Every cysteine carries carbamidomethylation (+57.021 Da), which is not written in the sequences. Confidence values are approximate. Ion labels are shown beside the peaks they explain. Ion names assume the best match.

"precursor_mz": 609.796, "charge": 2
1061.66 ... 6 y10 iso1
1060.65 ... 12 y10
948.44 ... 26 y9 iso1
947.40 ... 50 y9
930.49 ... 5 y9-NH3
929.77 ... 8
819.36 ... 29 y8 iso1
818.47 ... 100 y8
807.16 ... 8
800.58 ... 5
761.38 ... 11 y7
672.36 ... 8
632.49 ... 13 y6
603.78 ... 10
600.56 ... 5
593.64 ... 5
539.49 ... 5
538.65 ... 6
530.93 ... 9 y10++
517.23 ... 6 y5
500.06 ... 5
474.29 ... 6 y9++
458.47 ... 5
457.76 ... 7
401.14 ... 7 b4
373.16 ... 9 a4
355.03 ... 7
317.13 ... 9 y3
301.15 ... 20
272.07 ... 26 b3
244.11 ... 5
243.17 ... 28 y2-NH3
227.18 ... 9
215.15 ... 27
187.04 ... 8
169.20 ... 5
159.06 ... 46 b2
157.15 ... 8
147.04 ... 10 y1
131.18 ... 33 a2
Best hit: SALEGEDAEGIK
Confidence: 99%
Modified residues: none
Elemental formula: C50H83N13O22
Bond coverage: 8 of 11
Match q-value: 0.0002
Organism: Methylorubrum extorquens
Order not fixed by the main ion series: S1-A2, A8-E9, G10-I11

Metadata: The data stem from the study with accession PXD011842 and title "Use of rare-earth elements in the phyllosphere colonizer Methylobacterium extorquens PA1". Origin (species): Methylorubrum extorquens PA1. Conditions of this sample: strain: PA1; material: bacterial cells. The peptides come from proteins digested with trypsin. Recorded with HCD fragmentation (instrument: Orbitrap Fusion). Fragment m/z values are accurate only to about 0.5.